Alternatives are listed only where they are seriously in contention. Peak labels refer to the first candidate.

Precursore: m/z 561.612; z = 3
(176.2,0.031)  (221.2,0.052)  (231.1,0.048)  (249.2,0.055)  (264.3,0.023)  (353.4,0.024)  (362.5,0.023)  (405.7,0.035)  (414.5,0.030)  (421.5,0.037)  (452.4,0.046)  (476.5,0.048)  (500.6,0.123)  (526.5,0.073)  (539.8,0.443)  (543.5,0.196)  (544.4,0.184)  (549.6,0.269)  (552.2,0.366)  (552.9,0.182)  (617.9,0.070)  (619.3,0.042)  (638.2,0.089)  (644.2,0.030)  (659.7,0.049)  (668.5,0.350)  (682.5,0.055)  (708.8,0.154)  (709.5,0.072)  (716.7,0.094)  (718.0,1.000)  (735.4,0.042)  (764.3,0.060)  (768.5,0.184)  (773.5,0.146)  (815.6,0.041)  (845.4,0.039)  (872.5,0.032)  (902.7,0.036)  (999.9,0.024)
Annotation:
y11(2+): 617.9
y12(2+) +T: 668.5
y13(2+) +V: 718.0
y14(2+) +T: 768.5
b2 +FT: 249.2
b10(2+): 539.8
b2-18: 231.1
a2: 221.2
y10-18(2+) or y10-17(2+): 552.2
b13(2+) or y13-18(2+): 708.8
ID: FTVTNGTNQDEHAIK[Label:13C(6)15N(2)]
P(correct): 90%
Modified residues: a heavy SILAC label on K15 | Molecular formula: C65[13C]6H111N19[15N]2O26 | Intensity explained: 56% | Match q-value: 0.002 | Species: Staphylococcus aureus | Measured neutral mass: 1681.814 Da

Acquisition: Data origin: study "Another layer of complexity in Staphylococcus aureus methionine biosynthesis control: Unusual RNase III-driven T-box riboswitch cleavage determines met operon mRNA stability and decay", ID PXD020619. Sample organism: Staphylococcus aureus subsp. aureus str. Newman. Experimental condition: strain: Newman; material: cells; medium: chemically defined medium without methionine; treatment: methionine addition after methionine deprivation; dose: 10 mM methionine. For digestion, trypsin was used. Fragment tolerance: 0.5 m/z.